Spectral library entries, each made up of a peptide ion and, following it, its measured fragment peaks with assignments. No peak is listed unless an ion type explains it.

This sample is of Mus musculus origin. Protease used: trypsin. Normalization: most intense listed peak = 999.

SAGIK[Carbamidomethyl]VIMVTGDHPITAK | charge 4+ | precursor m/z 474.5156
104.053[223] "M immonium"
110.072[317] "H immonium"
129.102[607] "y1-H2O+"
130.086[232] "y1-NH3+"
131.081[999] "a2+"
147.113[333] "y1+"
159.076[343] "b2+"
183.149[71] "internal PI-CO"
185.165[102] "internal VI-CO"
200.139[39] "y2-H2O+"
201.123[95] "y2-NH3+"
203.121[229] "internal MV-CO"
211.143[57] "internal PI"
213.160[48] "internal VI"
216.098[55] "b3+"
217.137[76] "internal IM-CO"
218.150[90] "y2+"
231.116[72] "internal MV"
245.130[49] "internal IM"
301.189[56] "y3-H2O+"
319.197[134] "y3+"
329.182[42] "b4+"
333.699[81] "y6++"
411.162[83] "internal TGDH"
419.724[93] "y8++"
455.297[113] "internal GIK[Carbamidomethyl]V"
461.241[52] "y9-H2O++"
470.248[339] "y9++"
514.296[39] "b5+"
519.782[123] "y10++"
522.960[44] "y14+++"
523.296[50] "y14+++ iso1"
529.334[423] "y5+"
585.302[79] "y11++"
613.369[264] "b6+"
648.386[50] "y6-H2O+"
666.393[116] "y6+"
726.451[122] "b7+"
781.416[46] "y7+"
838.438[135] "y8+"
857.496[52] "b8+"
939.489[247] "y9+"
1038.555[73] "y10+"
P(correct): 0.85

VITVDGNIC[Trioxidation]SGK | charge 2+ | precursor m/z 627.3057
129.102[223] "y1-H2O+"
130.086[71] "y1-NH3+"
147.113[142] "y1+"
173.128[227] "internal TV-CO"
183.113[26] "internal TV-H2O"
185.165[999] "a2+"
186.123[45] "y2-H2O+"
187.107[26] "y2-NH3+"
197.128[40] "internal IT-H2O"
201.123[96] "internal TV"
204.134[531] "y2+"
213.160[474] "b2+"
215.139[62] "internal IT"
273.156[33] "y3-H2O+"
285.156[28] "internal GNI"
287.099[54] "internal DGN"
291.166[583] "y3+"
296.197[221] "b3-H2O+"
314.207[152] "b3+"
316.150[52] "internal TVD"
395.264[55] "b4-H2O+"
400.180[57] "internal DGNI"
442.159[606] "y4+"
555.244[118] "y5+"
669.292[31] "y6+"
726.311[100] "y7+"
794.441[24] "b8-H2O+"
812.447[34] "b8+"
823.330[29] "y8-H2O+"
824.309[29] "y8-NH3+"
841.334[110] "y8+"
940.402[31] "y9+"
1041.452[38] "y10+"
P(correct): 0.90

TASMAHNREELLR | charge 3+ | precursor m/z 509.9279
102.055[26] "E immonium"
104.053[25] "M immonium"
110.072[67] "H immonium"
145.097[426] "a2+"
173.092[174] "b2+"
175.119[167] "y1+"
242.112[31] "b3-H2O+"
260.123[37] "b3+"
288.203[22] "y2+"
401.287[39] "y3+"
423.556[27] "y10+++"
452.565[60] "y11+++"
465.261[44] "y7++"
476.247[19] "y12+++"
503.925[28] "parent-H2O+++"
525.272[42] "y8-NH3++"
533.791[129] "y8++"
560.795[25] "y9-NH3++"
569.310[265] "y9++"
626.316[28] "y10-NH3++"
634.830[189] "y10++"
659.370[21] "y5+"
669.334[57] "y11-H2O++"
669.833[94] "y11-NH3++"
678.345[999] "y11++"
704.858[32] "y12-H2O++"
705.348[28] "y12-NH3++"
713.864[251] "y12++"
912.483[27] "y7-NH3+"
P(correct): 0.99

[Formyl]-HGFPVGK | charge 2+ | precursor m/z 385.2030
101.108[36] "K immonium"
110.072[854] "H immonium"
120.081[321] "F immonium"
129.102[999] "y1-H2O+"
130.086[549] "y1-NH3+"
138.066[71] "a1+"
147.113[616] "y1+"
166.061[308] "b1+"
169.133[225] "internal PV-CO"
186.124[233] "y2-H2O+"
187.108[128] "y2-NH3+"
195.089[129] "a2+"
197.128[130] "internal PV"
204.134[650] "y2+"
205.072[62] "b2-H2O+"
223.083[517] "b2+"
245.130[43] "internal FP"
254.151[59] "internal PVG"
303.204[59] "y3+"
342.153[384] "a3+"
352.140[205] "b3-H2O+"
370.151[641] "b3+"
376.197[249] "parent-H2O++"
400.255[260] "y4+"
467.203[133] "b4+"
538.281[66] "a5+"
547.323[52] "y5+"
548.257[139] "b5-H2O+"
566.276[50] "b5+"
604.346[150] "y6+"
P(correct): 0.90